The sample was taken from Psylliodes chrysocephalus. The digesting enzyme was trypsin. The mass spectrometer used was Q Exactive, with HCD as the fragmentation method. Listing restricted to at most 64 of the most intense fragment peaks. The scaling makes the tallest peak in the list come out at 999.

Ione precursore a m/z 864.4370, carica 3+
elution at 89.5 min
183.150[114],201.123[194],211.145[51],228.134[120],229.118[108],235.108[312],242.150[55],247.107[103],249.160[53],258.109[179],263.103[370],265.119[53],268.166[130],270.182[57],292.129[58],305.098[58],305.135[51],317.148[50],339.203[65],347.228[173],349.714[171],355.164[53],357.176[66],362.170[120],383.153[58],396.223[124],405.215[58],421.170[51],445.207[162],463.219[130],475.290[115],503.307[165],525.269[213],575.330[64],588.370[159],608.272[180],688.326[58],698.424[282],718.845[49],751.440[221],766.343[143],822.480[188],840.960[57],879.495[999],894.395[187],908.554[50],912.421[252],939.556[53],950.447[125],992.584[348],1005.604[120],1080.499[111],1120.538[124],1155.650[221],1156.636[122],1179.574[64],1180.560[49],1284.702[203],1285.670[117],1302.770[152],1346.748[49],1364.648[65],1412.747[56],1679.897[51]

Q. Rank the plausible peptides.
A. N(deam)FVTYGTQPAVQEYLGAYLQSLK
P(correct): 0.98

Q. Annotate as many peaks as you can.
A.
201.12 → int VT
228.13 → int VQ
235.11 → a2
242.15 → int LQ
247.11 → int TY-H2O
258.11 → int QE
263.10 → b2
265.12 → int TY
268.17 → int PAV
292.13 → int GAY
347.23 → y3
357.18 → int VQE
362.17 → b3
396.22 → int QPAV
405.22 → int YLQ
445.21 → b4-H2O
463.22 → b4
475.29 → y4
525.27 → int PAVQE
588.37 → y5
608.27 → b5-H2O
751.44 → y6
766.34 → b7-H2O
822.48 → y7
879.50 → y8
894.40 → b8-H2O
912.42 → b8
992.58 → y9
1080.50 → b10
1155.65 → y10
1179.57 → b11
1284.70 → y11
1412.75 → y12
1679.90 → y15

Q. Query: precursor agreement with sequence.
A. The theoretical m/z is 864.4391, which gives an error of -2.4 ppm.

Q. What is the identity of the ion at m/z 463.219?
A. At m/z 463.219: b4, corresponding to the first 4 residues (NFVT), charge 1+.

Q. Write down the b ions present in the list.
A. b2, b3, b4, b8, b10 and b11.

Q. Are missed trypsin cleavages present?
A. No missed sites.